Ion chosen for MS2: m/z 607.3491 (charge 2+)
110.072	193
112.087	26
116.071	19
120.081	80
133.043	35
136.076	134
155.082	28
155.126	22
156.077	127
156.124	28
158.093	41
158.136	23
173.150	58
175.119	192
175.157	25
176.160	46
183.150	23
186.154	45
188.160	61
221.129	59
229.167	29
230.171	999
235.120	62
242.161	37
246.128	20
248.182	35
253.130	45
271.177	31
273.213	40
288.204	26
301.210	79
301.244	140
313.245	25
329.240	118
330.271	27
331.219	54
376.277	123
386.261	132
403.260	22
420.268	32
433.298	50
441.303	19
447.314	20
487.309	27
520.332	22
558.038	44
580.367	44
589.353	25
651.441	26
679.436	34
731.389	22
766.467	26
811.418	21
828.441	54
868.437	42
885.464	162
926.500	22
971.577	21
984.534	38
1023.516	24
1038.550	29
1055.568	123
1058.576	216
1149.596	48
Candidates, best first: {"[TMT6plex]-VGPPVSC[Carbamidomethyl]LR": 0.99}
PTMs: a TMT 6/10/11-plex tag on the N-terminus and carbamidomethylation on C7
Elemental formula: C50[13C]4H93N14[15N]O14S
Error: -1.3 ppm
From protein: Microtubule-associated tumor suppressor 1 (MTUS1, Q9ULD2)
Residues: 729-737
Taxon: Homo sapiens
Order not fixed by the main ion series: none
Annotated peaks:
112.087: immonium R-NH3
133.043: immonium C(cam)
158.093: y1-NH3
175.119: y1
230.171: whole tag
271.177: y2-NH3
288.204: y2
301.244: a1
329.240: b1
386.261: b2
580.367: b4
651.441: a5
679.436: b5
731.389: y6
766.467: b6
811.418: y7-NH3
828.441: y7
868.437: y8-NH3
885.464: y8
926.500: b7

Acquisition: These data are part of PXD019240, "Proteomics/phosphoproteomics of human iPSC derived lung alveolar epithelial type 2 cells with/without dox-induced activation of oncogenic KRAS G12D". The biological source of the sample is Homo sapiens. Human iPSC-derived alveolar epithelial type 2 cells (iAEC2s) engineered with a doxycycline-inducible oncogenic KRAS G12D cassette were used to model the earliest events of lung adenocarcinoma initiation. Dox-exposed and vehicle-exposed cells were compared by TMT-labelled deep proteomics and phosphoproteomics; all eight samples were pooled in one TMT set, so every run holds both conditions. Conditions of this sample: strain: iPSC line with NKX2-1 GFP and SFTPC tdTomato reporters; material: iPSC-derived alveolar epithelial type 2 cells; genotype: doxycycline-inducible KRAS G12D in AAVS1; extract: whole proteome; tmt mix: doxycycline vs vehicle. The proteins had been digested by trypsin. Spectra were acquired on Q Exactive HF-X. Where isotope peaks gave a fragment's charge, it was converted to its singly charged m/z.